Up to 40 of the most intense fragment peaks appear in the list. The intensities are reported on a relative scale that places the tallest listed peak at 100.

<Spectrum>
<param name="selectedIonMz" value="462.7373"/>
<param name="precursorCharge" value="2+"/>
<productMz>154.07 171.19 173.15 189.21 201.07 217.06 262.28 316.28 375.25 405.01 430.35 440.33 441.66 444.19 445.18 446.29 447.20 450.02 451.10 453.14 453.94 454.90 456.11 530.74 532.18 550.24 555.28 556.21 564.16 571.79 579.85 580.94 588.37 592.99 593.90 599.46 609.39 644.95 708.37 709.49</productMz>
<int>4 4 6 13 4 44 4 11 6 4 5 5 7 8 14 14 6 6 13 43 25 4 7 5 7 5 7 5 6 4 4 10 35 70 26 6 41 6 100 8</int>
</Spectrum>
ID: SEVYALDK (99%)
Elemental formula: C41H65N9O15; Precursor mass error: +0.0 ppm; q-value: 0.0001; Measured neutral mass: 923.460 Da
Ions assigned: y2+ = 262.28 | y3+ = 375.25 | y4+ = 446.29 | y5+ = 609.39 | y6+ = 708.37 | b2+ = 217.06 | b3+ = 316.28 | b5+ = 550.24 | b5-H2O+ = 532.18 | a2+ = 189.21 | y4+ M+1 = 447.20 | y6+ M+1 = 709.49

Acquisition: Species in the dataset: Bathymodiolus thermophilus and Bathymodiolus azoricus. Conditions of this sample: material: gill tissue. Digestion was done with trypsin. MS2 resolution: low (0.5 m/z tolerance).